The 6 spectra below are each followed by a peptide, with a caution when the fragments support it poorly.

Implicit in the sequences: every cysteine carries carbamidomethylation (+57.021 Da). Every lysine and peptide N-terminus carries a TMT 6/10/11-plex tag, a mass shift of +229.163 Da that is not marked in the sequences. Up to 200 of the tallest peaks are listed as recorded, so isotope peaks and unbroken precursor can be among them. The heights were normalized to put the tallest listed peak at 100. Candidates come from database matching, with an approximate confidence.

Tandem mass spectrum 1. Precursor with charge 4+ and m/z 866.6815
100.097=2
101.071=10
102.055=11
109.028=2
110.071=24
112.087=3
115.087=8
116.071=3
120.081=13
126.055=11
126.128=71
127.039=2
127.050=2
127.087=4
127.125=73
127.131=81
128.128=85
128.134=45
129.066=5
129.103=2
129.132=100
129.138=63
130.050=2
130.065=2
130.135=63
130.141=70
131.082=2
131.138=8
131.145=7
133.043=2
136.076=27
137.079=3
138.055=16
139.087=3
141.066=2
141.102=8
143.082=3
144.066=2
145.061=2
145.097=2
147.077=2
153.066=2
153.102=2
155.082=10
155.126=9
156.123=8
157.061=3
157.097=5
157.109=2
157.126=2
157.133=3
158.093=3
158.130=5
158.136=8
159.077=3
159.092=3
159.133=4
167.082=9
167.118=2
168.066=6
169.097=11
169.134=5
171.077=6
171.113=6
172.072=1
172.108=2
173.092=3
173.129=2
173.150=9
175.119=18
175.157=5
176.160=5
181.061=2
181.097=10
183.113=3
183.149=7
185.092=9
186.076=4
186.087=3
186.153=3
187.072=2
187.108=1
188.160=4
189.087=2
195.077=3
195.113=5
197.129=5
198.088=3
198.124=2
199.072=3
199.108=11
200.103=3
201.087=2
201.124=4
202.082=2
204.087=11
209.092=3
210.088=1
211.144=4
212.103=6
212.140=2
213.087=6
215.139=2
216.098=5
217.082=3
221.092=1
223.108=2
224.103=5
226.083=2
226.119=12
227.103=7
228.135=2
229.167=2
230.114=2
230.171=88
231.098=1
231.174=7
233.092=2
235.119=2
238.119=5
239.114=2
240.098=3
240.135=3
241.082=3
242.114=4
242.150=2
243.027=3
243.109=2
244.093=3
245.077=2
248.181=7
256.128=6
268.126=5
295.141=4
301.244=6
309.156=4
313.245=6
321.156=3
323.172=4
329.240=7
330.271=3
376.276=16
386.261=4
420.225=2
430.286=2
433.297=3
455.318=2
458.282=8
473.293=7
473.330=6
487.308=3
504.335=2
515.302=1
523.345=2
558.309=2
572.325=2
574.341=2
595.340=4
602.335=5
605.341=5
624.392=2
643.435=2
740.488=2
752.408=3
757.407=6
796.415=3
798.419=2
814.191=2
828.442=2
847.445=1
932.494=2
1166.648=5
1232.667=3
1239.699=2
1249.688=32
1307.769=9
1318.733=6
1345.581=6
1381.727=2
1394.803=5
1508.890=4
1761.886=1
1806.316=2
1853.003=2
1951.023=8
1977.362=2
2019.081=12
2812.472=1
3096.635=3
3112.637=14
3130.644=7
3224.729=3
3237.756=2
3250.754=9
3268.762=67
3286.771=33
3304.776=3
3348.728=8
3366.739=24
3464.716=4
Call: VEHGSGLTRT[Phospho]PS[Phospho]SEEISPTKFPGLYR
Probability: 0.45
Alternatives: VEHGSGLTRT[Phospho]PSS[Phospho]EEISPTKFPGLYR - 0.35; another sequence or form - 0.20
Precursor neutral mass: 3462.697 Da
Peak identities, taking the likeliest candidate: y1 (175.119), y5 (605.341), y6 (752.408), y9 (1307.769), y10 (1394.803), y14 (1853.003), b1 (329.240), b2 (458.282), b3 (595.340), b6 (796.415), b9 (1166.648), y1-H2O (157.109), y1-NH3 (158.093), y2-NH3 (321.156), y16-H3PO4 (2019.081), b10-H3PO4 (1249.688), a1 (301.244), a2 (430.286), int. GSG (202.082), immonium E (102.055), immonium H (110.071), immonium R-NH3 (112.087), immonium F (120.081), immonium Y (136.076), intact tag (230.171), reporter ion (126.128), reporter ion (127.125), reporter ion (127.131), reporter ion (128.128), reporter ion (128.134), reporter ion (129.132), reporter ion (129.138), reporter ion (130.135), reporter ion (130.141), reporter ion (131.138), reporter ion (131.145), immonium Y+i (137.079), intact tag+i (231.174)

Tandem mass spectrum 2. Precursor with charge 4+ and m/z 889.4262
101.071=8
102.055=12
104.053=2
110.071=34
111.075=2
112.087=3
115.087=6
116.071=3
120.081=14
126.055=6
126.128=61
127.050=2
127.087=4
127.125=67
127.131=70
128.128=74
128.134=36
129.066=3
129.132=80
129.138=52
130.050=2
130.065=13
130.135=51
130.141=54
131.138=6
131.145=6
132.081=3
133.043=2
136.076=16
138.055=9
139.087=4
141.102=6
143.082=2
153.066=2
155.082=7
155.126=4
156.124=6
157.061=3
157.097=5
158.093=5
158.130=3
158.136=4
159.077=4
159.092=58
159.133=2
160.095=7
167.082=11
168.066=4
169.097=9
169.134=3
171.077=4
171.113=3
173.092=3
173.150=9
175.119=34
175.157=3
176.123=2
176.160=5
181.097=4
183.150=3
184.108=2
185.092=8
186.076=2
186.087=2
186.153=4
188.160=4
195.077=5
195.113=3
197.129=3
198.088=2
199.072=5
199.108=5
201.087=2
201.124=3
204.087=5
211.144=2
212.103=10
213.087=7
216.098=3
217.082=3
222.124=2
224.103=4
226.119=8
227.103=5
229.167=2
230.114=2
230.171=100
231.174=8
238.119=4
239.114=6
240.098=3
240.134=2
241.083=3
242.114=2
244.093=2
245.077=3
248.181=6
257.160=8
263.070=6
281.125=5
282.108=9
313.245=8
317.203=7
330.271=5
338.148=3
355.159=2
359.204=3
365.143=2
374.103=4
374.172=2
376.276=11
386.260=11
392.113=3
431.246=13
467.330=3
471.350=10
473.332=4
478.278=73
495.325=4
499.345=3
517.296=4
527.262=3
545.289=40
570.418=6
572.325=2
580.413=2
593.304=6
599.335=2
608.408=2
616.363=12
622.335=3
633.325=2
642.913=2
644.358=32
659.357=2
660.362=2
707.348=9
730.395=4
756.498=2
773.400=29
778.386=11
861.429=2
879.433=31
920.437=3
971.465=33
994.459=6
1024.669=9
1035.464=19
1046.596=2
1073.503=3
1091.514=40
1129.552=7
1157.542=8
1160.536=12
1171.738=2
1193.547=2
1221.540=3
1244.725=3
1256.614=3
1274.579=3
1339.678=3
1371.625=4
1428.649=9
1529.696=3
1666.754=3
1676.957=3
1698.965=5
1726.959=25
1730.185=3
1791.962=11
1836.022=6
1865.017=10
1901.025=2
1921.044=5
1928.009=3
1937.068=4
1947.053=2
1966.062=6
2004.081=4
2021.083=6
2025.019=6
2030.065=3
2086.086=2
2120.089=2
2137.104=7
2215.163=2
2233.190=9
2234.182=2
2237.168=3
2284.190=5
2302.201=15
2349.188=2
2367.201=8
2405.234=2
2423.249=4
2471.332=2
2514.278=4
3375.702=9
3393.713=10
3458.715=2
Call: SNNVEM[Oxidation]DWVLKHTGPNS[Phospho]PDTANDGFVR
Probability: 0.98
Alternatives: none close
PTMs: oxidation on M6 and phosphorylation on S17 | Theoretical neutral mass: 3553.6703 Da | Precursor error: +1.5 ppm | Explained intensity: 73% | Protein: Heterogeneous nuclear ribonucleoprotein H (HNRNPH1, P31943) | Taxon: Homo sapiens | Precursor neutral mass: 3553.676 Da
Peak identities: y1 (175.119), y4 (478.278), y5 (593.304), y6 (707.348), y7 (778.386), y8 (879.433), y9 (994.459), y10 (1091.514), b1 (317.203), b2 (431.246), b3 (545.289), b4 (644.358), b5 (773.400), b6 (920.437), b7 (1035.464), b8 (1221.540), b12 (1928.009), b14 (2086.086), y1-NH3 (158.093), y2-NH3 (257.160), y8-H2O (861.429), y10-H2O (1073.503), y11-H3PO4 (1160.536), y12-H3PO4 (1274.579), y13-H3PO4 (1371.625), y14-H3PO4 (1428.649), y15-H3PO4 (1529.696), y16-H3PO4 (1666.754), y18-H3PO4 (2137.104), b7-CH4SO (971.465), b8-CH4SO (1157.542), b9-CH4SO (1256.614), b11-CH4SO (1726.959), b16-CH4SO (2233.190), a3 (517.296), a4 (616.363), a8 (1193.547), int. GP-CO (127.087), int. GP (155.082), int. TG (159.077), int. TA (173.092), int. PN-CO (184.108), int. PD-CO (185.092), int. AN (186.087), int. DT-H2O (199.072), int. PN (212.103), int. PD (213.087), int. DT (217.082), int. HT (239.114), int. M[Oxidation]D (263.070), int. EM[Oxidation]D-H2O (374.103), int. EM[Oxidation]D (392.113), int. KH-CO (467.330), int. LK (471.350), int. KH (495.325), int. VLK (570.418), int. LKH (608.408), int. WVLK (756.498), immonium E (102.055), immonium M (104.053), immonium H (110.071), immonium R-NH3 (112.087), immonium F (120.081), immonium W (159.092), intact tag (230.171), reporter ion (126.128), reporter ion (127.125), reporter ion (127.131), reporter ion (128.128), reporter ion (128.134), reporter ion (129.132), reporter ion (129.138), reporter ion (130.135), reporter ion (130.141), reporter ion (131.138), reporter ion (131.145), immonium H+i (111.075), immonium W+i (160.095), y1+i (176.123), intact tag+i (231.174), b16-CH4SO+i (2234.182)

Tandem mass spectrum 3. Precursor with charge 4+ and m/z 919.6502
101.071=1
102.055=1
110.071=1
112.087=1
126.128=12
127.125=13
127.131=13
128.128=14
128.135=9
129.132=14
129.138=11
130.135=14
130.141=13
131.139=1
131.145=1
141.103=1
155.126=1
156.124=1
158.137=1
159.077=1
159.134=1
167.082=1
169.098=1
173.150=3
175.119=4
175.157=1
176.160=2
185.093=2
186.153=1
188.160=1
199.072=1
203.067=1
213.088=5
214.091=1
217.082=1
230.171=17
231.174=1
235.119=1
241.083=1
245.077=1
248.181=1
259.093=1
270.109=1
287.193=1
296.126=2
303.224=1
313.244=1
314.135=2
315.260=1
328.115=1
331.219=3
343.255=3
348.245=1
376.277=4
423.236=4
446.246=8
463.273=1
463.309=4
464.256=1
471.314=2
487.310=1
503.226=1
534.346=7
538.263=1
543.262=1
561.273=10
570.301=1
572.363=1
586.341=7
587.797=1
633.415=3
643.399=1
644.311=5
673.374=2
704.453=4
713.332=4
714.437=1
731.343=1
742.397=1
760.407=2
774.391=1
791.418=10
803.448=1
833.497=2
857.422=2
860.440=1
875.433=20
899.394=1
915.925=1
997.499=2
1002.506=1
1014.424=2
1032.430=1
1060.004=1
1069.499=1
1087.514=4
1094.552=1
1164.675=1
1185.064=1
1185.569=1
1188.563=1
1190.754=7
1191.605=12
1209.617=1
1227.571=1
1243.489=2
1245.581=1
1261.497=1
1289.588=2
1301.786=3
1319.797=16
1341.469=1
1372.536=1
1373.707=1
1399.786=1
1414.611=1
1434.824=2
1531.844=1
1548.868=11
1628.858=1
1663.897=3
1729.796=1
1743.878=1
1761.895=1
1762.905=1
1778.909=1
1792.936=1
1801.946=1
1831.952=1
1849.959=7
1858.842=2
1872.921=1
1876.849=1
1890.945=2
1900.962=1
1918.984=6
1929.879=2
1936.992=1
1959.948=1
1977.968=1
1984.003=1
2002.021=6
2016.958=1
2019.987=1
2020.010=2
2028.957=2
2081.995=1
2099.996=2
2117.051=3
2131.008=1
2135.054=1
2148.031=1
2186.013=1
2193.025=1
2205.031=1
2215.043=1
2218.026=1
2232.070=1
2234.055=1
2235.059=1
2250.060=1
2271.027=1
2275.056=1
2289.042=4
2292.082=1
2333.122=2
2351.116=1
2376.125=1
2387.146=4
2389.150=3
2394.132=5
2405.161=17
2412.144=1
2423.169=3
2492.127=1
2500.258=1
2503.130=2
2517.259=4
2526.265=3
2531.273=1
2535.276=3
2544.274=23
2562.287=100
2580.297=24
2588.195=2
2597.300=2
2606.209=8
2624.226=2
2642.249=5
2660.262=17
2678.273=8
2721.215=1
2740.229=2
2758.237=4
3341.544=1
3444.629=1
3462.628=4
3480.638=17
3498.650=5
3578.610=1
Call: LQDSSDPDTGSEEEGSSRLS[Phospho]PPHS[Phospho]PRDFTR
Probability: 0.55
Alternatives: LQDSSDPDTGS[Phospho]EEEGSSRLSPPHS[Phospho]PRDFTR - 0.15; LQDSSDPDTGSEEEGSS[Phospho]RLSPPHS[Phospho]PRDFTR - 0.10; LQDSSDPDTGSEEEGS[Phospho]SRLSPPHS[Phospho]PRDFTR - 0.10
Protein: Rho guanine nucleotide exchange factor 2 (ARHGEF2, Q92974) | Taxon: Homo sapiens | Precursor neutral mass: 3674.572 Da
Peak identities, taking the likeliest candidate: y1 (175.119), y3 (423.236), y4 (538.263), y6 (791.418), y10 (1289.588), b1 (343.255), b2 (471.314), b3 (586.341), b4 (673.374), b5 (760.407), b6 (875.433), b8 (1087.514), b9 (1188.563), b10 (1245.581), y6-NH3 (774.391), y7-H3PO4 (860.440), y8-H3PO4 (997.499), y9-H3PO4 (1094.552), y10-H3PO4 (1191.605), b5-H2O (742.397), b6-H2O (857.422), b8-H2O (1069.499), b10-H2O (1227.571), b20-H3PO4 (2289.042), a1 (315.260), immonium Q (101.071), immonium E (102.055), immonium H (110.071), immonium R-NH3 (112.087), intact tag (230.171), reporter ion (126.128), reporter ion (127.125), reporter ion (127.131), reporter ion (128.128), reporter ion (128.135), reporter ion (129.132), reporter ion (129.138), reporter ion (130.135), reporter ion (130.141), reporter ion (131.139), reporter ion (131.145), intact tag+i (231.174)

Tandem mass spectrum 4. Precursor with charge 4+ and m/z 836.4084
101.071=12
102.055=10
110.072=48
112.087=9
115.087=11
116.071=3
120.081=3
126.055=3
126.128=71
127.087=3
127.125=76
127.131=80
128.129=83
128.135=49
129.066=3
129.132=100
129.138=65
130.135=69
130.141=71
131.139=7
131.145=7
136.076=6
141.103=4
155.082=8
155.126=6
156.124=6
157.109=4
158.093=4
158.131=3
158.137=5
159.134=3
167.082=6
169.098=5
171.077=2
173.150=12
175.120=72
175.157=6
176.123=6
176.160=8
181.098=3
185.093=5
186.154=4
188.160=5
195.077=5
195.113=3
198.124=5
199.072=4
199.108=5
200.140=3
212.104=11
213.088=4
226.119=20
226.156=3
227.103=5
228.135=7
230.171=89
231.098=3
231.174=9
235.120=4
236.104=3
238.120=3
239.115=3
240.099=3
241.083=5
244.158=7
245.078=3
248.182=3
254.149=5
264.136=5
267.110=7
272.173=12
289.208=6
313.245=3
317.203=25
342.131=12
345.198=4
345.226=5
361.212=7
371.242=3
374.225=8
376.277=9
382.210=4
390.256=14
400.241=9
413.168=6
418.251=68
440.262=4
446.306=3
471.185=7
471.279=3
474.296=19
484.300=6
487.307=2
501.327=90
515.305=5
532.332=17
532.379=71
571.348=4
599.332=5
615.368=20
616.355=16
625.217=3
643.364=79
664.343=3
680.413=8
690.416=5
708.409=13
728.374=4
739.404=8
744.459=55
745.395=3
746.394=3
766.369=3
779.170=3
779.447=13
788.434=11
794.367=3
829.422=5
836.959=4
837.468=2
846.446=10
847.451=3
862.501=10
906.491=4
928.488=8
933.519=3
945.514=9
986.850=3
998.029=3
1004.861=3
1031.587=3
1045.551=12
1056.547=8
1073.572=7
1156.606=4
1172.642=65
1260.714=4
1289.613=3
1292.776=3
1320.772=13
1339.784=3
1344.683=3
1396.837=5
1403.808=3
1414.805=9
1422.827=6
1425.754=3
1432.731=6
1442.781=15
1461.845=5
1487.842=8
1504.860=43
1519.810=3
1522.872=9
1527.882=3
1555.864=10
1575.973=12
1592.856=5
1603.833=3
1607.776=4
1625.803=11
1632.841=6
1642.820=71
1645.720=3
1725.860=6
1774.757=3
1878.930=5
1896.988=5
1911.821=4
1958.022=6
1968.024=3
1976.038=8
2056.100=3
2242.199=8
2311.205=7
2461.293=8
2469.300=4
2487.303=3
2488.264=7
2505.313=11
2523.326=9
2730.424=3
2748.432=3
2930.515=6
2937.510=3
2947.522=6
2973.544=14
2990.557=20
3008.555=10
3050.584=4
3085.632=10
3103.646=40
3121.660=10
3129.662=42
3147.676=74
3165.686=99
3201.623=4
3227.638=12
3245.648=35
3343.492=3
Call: STPQPPS[Phospho]GKTT[Phospho]PNSGDVQVTEDAVRR
Probability: 0.55
Alternatives: STPQPPSGKT[Phospho]T[Phospho]PNSGDVQVTEDAVRR - 0.40
Protein: General transcription factor IIF subunit 1 (GTF2F1, P35269) | Taxon: Homo sapiens | Precursor neutral mass: 3341.604 Da
Peak identities, taking the likeliest candidate: y1 (175.120), y4 (501.327), y5 (616.355), y6 (745.395), y7 (846.446), y8 (945.514), y9 (1073.572), y10 (1172.642), y12 (1344.683), y15 (1642.820), b1 (317.203), b2 (418.251), b3 (515.305), b4 (643.364), b10 (1519.810), y1-H2O (157.109), y1-NH3 (158.093), y4-NH3 (484.300), y5-NH3 (599.332), y6-NH3 (728.374), y7-NH3 (829.422), y8-NH3 (928.488), y9-NH3 (1056.547), y12-NH3^2 (664.343), y15-NH3 (1625.803), y16-H3PO4 (1725.860), b2-H2O (400.241), b7-H3PO4 (906.491), b9-H3PO4 (1320.772), a1 (289.208), a2 (390.256), a3 (487.307), a4 (615.368), int. PNSGD (471.185), immonium Q (101.071), immonium E (102.055), immonium R-NH3 (112.087), intact tag (230.171), reporter ion (126.128), reporter ion (127.125), reporter ion (127.131), reporter ion (128.129), reporter ion (128.135), reporter ion (129.132), reporter ion (129.138), reporter ion (130.135), reporter ion (130.141), reporter ion (131.139), reporter ion (131.145), y1+i (176.123), intact tag+i (231.174), y7+i (847.451)

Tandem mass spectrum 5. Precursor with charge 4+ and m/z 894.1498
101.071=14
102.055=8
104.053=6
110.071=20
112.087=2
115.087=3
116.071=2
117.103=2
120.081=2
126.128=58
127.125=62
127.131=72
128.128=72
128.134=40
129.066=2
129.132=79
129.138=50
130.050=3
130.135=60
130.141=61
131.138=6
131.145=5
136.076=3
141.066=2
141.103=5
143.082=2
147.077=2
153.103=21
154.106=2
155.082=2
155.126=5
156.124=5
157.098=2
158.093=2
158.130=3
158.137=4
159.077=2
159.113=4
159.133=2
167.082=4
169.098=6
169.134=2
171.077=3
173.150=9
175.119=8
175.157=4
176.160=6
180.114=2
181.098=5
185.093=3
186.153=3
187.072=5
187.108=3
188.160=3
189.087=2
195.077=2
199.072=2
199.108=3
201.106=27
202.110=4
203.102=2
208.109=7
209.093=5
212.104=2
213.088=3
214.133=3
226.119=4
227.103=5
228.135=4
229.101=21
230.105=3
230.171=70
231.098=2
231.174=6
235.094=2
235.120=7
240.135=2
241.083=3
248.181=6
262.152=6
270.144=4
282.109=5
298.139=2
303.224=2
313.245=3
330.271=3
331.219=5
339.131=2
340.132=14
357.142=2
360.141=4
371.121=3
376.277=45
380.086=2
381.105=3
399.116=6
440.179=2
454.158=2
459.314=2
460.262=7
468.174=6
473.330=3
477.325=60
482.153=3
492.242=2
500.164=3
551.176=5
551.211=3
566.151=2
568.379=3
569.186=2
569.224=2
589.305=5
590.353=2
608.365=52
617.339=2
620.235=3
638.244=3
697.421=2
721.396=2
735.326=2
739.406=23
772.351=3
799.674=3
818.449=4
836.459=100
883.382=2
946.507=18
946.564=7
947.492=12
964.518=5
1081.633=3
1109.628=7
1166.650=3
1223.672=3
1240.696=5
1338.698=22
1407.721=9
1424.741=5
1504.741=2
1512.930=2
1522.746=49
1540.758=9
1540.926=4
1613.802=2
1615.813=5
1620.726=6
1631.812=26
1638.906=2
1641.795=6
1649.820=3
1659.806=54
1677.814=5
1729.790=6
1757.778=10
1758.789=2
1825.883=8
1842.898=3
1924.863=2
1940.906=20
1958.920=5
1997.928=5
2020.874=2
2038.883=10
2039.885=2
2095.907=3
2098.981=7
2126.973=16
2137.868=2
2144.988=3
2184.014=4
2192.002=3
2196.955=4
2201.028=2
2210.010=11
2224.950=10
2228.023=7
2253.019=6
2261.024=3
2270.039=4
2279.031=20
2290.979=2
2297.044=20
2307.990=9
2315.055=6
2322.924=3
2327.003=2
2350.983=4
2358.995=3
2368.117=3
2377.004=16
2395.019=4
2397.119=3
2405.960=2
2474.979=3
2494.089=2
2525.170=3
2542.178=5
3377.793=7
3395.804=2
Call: TEEKYGGDS[Phospho]DHPS[Phospho]DGETSVQPMMTK
Probability: 0.80
Alternatives: TEEKYGGDS[Phospho]DHPSDGET[Phospho]SVQPMMTK - 0.10; TEEKYGGDS[Phospho]DHPSDGETS[Phospho]VQPMMTK - 0.05
Protein: Microprocessor complex subunit DGCR8 (DGCR8, Q8WYQ5) | Taxon: Homo sapiens | Precursor neutral mass: 3572.570 Da
Peak identities, taking the likeliest candidate: y1 (376.277), y2 (477.325), y3 (608.365), y4 (739.406), y5 (836.459), y6 (964.518), b1 (331.219), b2 (460.262), b3 (589.305), b4 (946.564), b5 (1109.628), b6 (1166.650), b7 (1223.672), b8 (1338.698), b10 (1620.726), b11 (1757.778), b16 (2322.924), y2-H2O (459.314), y3-H2O (590.353), y4-H2O (721.396), y5-H2O (818.449), y6-H2O (946.507), y6-NH3 (947.492), b9-H3PO4 (1407.721), b10-H3PO4 (1522.746), b11-H3PO4 (1659.806), b14-H3PO4 (2038.883), b15-H3PO4 (2095.907), b16-H3PO4 (2224.950), b17-H2O (2405.960), a1 (303.224), a5 (1081.633), a11 (1729.790), int. GE-CO (159.077), int. SV-CO (159.113), int. SV-H2O (169.098), int. TS-H2O (171.077), int. GE (187.072), int. SV (187.108), int. TS (189.087), int. PM-CO (201.106), int. ET-CO (203.102), int. ET-H2O (213.088), int. QP (226.119), int. VQ (228.135), int. PM (229.101), int. ET (231.098), int. HP (235.120), int. PMM (360.141), int. PS[Phospho]D (380.086), int. PS[Phospho]DGE (566.151), immonium Q (101.071), immonium E (102.055), immonium M (104.053), immonium H (110.071), immonium Y (136.076), intact tag (230.171), reporter ion (126.128), reporter ion (127.125), reporter ion (127.131), reporter ion (128.128), reporter ion (128.134), reporter ion (129.132), reporter ion (129.138), reporter ion (130.135), reporter ion (130.141), reporter ion (131.138), reporter ion (131.145), int. PM-CO+i (202.110), int. PM+i (230.105), intact tag+i (231.174), b11+i (1758.789), b14-H3PO4+i (2039.885)

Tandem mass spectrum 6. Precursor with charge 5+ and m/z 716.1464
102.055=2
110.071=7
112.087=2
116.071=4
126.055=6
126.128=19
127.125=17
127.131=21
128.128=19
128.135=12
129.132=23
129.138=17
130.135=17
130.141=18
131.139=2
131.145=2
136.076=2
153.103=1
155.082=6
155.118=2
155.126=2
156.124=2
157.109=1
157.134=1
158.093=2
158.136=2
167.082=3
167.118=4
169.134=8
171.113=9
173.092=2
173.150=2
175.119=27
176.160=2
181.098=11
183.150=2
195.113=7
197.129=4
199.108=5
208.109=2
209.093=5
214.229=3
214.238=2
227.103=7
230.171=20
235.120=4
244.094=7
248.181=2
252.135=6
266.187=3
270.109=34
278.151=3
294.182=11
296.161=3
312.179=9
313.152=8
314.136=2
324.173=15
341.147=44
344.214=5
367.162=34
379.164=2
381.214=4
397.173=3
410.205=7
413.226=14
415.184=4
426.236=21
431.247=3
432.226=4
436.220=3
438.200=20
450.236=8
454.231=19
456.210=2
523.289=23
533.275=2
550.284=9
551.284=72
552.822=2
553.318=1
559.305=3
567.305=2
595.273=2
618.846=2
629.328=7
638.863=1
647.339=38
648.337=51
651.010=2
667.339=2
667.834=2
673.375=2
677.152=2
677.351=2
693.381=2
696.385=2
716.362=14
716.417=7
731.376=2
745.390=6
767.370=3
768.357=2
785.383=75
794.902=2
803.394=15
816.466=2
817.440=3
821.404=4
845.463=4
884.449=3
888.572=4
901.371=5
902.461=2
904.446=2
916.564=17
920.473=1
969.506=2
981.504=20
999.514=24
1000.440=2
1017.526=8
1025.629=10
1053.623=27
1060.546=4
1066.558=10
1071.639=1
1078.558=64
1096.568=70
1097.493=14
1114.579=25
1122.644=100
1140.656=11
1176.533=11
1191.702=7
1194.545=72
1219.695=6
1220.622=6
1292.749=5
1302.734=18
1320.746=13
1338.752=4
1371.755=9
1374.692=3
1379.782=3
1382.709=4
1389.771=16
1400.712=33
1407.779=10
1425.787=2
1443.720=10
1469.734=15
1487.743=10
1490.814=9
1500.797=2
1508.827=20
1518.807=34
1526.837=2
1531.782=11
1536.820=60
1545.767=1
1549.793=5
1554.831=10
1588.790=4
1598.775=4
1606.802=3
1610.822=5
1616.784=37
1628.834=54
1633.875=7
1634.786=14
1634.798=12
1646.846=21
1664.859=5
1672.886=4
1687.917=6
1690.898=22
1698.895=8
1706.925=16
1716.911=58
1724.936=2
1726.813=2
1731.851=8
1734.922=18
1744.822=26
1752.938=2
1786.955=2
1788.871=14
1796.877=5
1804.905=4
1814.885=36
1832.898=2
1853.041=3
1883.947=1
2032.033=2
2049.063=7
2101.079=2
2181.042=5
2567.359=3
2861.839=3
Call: NSQKHS[Phospho]PTSEPTPPGDALPPVSS[Phospho]PHTHR
Probability: 0.80
Alternatives: NSQKHS[Phospho]PTSEPTPPGDALPPVS[Phospho]SPHTHR - 0.05
Protein: Epidermal growth factor receptor kinase substrate 8-like protein 2 (EPS8L2, Q9H6S3) | Taxon: Homo sapiens | Precursor neutral mass: 3575.696 Da
Peak identities, taking the likeliest candidate: y1 (175.119), y2 (312.179), y3 (413.226), y4 (550.284), y5 (647.339), y5^2 (324.173), y7 (901.371), y8 (1000.440), y9 (1097.493), y10 (1194.545), y16 (1744.822), b1 (344.214), b2 (431.247), b3 (559.305), b4 (916.564), b5 (1053.623), b6 (1220.622), b10 (1634.798), b11 (1731.851), b12 (1832.898), y1-H2O (157.109), y1-NH3 (158.093), y5-H2O (629.328), y7-H3PO4 (803.394), y8-H3PO4 (902.461), y9-H3PO4 (999.514), y10-H3PO4 (1096.568), y10-H2O (1176.533), y15-H3PO4 (1549.793), y16-H3PO4 (1646.846), y16-H2O (1726.813), b6-H3PO4 (1122.644), b7-H3PO4 (1219.695), b8-H3PO4 (1320.746), b8-H2O (1400.712), b9-H3PO4 (1407.779), b9-H2O (1487.743), b10-H3PO4 (1536.820), b10-H2O (1616.784), b11-H3PO4 (1633.875), b11-H3PO4^2 (817.440), b12-H3PO4 (1734.922), b12-H2O (1814.885), b16-H3PO4 (2101.079), b16-H2O (2181.042), a4 (888.572), a5 (1025.629), a10 (1606.802), a12 (1804.905), parent^2 (1788.871), int. PG (155.082), int. PP-CO (167.118), int. PV-CO (169.134), int. PT-CO (171.113), int. PT-H2O (181.098), int. PP (195.113), int. PV (197.129), int. PT (199.108), int. EP-H2O (209.093), int. EP (227.103), int. PH (235.120), int. GDA (244.094), int. PPG (252.135), int. PGD (270.109), int. PTP-H2O (278.151), int. PPV (294.182), int. PTP (296.161), int. SEP (314.136), int. PGDA (341.147), int. PPGD (367.162), int. PPVS (381.214), int. PTSE (415.184), int. PPGDA (438.200), int. PTPPG (450.236), int. PGDAL (454.231), int. PPGDAL (551.284), immonium E (102.055), immonium H (110.071), immonium R-NH3 (112.087), intact tag (230.171), reporter ion (126.128), reporter ion (127.125), reporter ion (127.131), reporter ion (128.128), reporter ion (128.135), reporter ion (129.132), reporter ion (129.138), reporter ion (130.135), reporter ion (130.141), reporter ion (131.139), reporter ion (131.145)

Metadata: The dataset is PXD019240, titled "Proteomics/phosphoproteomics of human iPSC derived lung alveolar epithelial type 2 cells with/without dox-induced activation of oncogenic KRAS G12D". Species sampled: Homo sapiens. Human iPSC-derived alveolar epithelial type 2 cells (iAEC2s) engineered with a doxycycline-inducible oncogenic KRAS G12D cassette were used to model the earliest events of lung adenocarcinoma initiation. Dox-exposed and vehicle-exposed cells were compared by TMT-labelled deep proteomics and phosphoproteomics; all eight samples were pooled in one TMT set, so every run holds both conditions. Tryptic digestion, TMT 10-plex labelling of eight samples, pooling, basic reversed-phase HPLC into 12 fractions; each fraction analysed directly for proteome and after phosphopeptide enrichment; HCD on Q Exactive HF-X; MaxQuant/Andromeda peak lists. Proteolytic enzyme: trypsin. Acquisition was done on Q Exactive HF-X. Note that fragments of known charge are reported as if singly charged.